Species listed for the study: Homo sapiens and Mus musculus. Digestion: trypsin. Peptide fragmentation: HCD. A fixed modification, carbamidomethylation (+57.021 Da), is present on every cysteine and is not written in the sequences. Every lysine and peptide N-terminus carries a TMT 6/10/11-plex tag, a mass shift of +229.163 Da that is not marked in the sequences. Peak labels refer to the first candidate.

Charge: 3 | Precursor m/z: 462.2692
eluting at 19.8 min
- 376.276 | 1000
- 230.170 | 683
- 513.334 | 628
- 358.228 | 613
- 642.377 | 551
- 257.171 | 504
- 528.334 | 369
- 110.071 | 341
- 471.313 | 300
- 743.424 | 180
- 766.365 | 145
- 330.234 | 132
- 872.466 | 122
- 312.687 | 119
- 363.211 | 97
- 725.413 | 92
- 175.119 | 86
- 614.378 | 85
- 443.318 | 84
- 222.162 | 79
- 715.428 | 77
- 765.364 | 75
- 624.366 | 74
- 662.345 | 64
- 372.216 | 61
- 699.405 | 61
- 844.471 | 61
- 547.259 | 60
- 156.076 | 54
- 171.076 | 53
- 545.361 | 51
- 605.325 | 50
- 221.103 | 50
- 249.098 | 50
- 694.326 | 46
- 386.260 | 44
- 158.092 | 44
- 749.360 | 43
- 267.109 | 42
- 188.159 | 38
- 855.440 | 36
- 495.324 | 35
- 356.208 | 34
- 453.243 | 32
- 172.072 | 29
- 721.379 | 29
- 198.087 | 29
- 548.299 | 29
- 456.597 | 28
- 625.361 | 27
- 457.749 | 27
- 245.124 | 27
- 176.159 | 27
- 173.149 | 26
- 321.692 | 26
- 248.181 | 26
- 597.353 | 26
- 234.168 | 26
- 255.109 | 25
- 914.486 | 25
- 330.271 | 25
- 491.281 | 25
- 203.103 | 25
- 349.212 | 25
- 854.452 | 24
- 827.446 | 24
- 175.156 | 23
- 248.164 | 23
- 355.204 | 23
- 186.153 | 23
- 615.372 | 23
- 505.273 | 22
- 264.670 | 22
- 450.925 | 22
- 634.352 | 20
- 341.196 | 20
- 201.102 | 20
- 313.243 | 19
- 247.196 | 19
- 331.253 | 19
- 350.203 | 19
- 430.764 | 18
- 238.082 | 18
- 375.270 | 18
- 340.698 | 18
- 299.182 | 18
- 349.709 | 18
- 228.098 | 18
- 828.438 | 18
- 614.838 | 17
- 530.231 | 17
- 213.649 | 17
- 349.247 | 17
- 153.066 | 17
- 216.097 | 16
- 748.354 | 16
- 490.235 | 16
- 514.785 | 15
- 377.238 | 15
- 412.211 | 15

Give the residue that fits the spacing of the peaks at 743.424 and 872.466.
The gap is 129.042, which matches glutamate (E), residue mass 129.043.

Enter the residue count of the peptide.
Its length is 8 residues.

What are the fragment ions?
110.071: imm. H
172.072: int(GN)
198.087: int(NT-H2O)
216.097: int(NT)
230.170: whole tag
249.098: int(EH-H2O)
257.171: y2++
267.109: int(EH)
312.687: y3-H2O++
321.692: y3++
330.234: a1+
358.228: b1+
363.211: y4-H2O++
372.216: y4++
376.276: y1+
443.318: a2+
456.597: p-NH3+++
457.749: y6++
471.313: b2+
495.324: y2-H2O+
513.334: y2+
528.334: b3+
614.378: a4+
624.366: b4-H2O+
642.377: b4+
715.428: a5+
725.413: b5-H2O+
743.424: b5+
844.471: a6+
854.452: b6-H2O+
855.440: b6-NH3+
872.466: b6+
914.486: y6+

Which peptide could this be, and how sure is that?
QIGNTEHK
Confidence: 99%
Further peaks fit a co-eluting peptide: FGGGGGSR (2+, m/z 462.25): y1+ 175.119, y6+ 490.235, b3+ 491.281, y7+ 547.259, b4+ 548.299, b5+ 605.325, b6+ 662.345